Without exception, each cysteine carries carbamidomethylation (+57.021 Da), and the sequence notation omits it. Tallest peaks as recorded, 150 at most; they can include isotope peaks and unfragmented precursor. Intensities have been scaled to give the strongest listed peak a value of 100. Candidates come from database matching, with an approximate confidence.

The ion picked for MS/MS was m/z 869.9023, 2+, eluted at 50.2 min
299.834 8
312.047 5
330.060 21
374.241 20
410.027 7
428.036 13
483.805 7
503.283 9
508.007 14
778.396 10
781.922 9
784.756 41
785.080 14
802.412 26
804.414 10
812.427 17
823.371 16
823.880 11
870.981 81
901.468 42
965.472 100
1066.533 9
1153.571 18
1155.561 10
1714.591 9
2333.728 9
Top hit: DLNNESTPM(ox)AFENIK (good, 90%)
PTMs: oxidation on M9
Theoretical neutral mass: 1737.7880 Da
Precursor error: +1.2 ppm
Neutral mass: 1737.790 Da
Assignments:
374.241: y3
503.283: y4
965.472: y8
1066.533: y9
1153.571: y10

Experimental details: Proteomics-type runs of Bacillus samples. Recorded for this sample: organism: Bacillus sp. Proteins were digested with trypsin.